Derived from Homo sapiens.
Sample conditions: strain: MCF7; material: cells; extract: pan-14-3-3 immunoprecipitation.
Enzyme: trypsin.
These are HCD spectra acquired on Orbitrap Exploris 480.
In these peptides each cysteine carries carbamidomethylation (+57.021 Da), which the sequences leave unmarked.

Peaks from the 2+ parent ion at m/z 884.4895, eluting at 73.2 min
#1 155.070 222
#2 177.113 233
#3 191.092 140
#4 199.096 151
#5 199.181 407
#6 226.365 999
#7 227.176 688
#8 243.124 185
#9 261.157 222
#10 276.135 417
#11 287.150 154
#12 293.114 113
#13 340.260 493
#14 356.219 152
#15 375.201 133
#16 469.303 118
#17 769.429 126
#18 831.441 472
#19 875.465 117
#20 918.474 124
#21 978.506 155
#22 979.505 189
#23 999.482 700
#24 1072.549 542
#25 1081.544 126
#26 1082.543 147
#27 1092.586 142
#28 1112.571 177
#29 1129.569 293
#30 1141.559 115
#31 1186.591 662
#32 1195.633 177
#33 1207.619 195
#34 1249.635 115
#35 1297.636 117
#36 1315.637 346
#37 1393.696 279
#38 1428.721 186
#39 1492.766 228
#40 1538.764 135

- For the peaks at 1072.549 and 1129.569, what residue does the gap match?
  Taking the difference yields 57.020, in agreement with glycine (G), residue mass 57.021.

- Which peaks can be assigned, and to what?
  227.176 b2
1186.591 y13
1072.549 y11
340.260 b3
831.441 y8
199.181 a2
1315.637 y14
1129.569 y12
261.157 y3
1428.721 y15
356.219 int(LLE)
918.474 y9
469.303 int(LLLE)
1297.636 y14-H2O

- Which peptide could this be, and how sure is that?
    LLLLEGGPGSPSCLLGGK - 0.99

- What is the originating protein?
  Isoform 5 of Probable E3 ubiquitin-protein ligase HECTD4 (HECTD4, Q9Y4D8-5), residues 263 to 280.

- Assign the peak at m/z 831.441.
  The m/z 831.441 peak is y8, meaning the last 8 residues (PSCLLGGK), charge 1+.